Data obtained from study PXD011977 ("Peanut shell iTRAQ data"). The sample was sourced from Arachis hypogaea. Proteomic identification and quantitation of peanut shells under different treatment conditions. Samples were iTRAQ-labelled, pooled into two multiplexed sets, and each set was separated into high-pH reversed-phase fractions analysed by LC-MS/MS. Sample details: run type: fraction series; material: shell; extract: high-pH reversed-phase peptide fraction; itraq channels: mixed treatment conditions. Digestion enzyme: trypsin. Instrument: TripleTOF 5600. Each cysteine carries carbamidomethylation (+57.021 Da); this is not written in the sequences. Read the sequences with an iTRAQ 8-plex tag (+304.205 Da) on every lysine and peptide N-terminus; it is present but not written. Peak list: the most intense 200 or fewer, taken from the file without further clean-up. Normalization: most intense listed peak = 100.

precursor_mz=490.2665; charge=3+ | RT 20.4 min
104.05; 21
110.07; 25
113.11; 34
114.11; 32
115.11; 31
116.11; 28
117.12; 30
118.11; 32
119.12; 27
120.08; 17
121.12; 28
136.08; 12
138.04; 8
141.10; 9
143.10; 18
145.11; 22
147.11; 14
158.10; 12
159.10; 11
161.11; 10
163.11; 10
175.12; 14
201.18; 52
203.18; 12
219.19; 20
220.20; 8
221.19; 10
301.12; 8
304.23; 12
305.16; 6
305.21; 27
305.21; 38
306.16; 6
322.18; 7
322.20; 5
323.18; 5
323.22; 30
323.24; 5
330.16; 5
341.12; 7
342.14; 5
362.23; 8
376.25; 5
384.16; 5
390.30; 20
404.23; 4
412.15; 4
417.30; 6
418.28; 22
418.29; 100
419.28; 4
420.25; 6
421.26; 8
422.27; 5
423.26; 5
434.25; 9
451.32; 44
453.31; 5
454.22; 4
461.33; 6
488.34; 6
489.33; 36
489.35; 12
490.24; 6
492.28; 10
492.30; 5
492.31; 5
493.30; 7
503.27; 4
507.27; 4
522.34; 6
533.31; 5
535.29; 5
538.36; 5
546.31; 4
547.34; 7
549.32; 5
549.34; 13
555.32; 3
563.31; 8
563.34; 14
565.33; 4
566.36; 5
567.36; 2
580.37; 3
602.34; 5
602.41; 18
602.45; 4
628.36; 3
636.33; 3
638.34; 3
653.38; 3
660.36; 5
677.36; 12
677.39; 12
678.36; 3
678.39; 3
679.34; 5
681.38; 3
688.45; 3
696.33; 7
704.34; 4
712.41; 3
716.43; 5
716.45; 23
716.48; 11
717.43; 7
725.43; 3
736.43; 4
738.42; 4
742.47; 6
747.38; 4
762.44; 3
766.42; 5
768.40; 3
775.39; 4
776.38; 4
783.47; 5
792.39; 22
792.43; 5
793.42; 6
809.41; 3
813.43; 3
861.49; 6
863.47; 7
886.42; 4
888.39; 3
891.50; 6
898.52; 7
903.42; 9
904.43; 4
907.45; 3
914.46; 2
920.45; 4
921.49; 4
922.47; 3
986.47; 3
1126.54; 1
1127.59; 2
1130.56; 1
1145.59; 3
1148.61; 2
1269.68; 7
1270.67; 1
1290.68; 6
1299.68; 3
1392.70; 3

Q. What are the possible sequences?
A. IMQN[Deamidated]NAAVFR
ID confidence: 90%
Next best: IMQNN[Deamidated]AAVFR, probability 5%
The fragments leave the site open.

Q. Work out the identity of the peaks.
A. M immonium = 104.05, reporter = 113.11, reporter = 114.11, reporter = 115.11, reporter = 116.11, reporter = 117.12, reporter = 118.11, reporter = 119.12, reporter = 121.12, y1-NH3 = 158.10, y1 = 175.12, y2-NH3 = 305.16, cleaved tag = 305.21, y2 = 322.18, a1 = 390.30, y3-NH3 = 404.23, b1 = 418.29, y3 = 421.26, y3 isotope = 422.27, y4 = 492.30, y5-NH3 = 546.31, b2 = 549.34, y5 = 563.34, b3-NH3 = 660.36, b3 = 677.39, b3 isotope = 678.39, b4-NH3 = 775.39, y7 = 792.39, b4 = 792.43, y8-NH3 = 903.42, y8-NH3 isotope = 904.43, y8 = 920.45

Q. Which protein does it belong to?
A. Succinate dehydrogenase [ubiquinone] flavoprotein subunit, mitochondrial (Ahy_Scaffold1g106774, A0A444WS55), residues 508 to 517 (not unique: other genes encoding it, 1).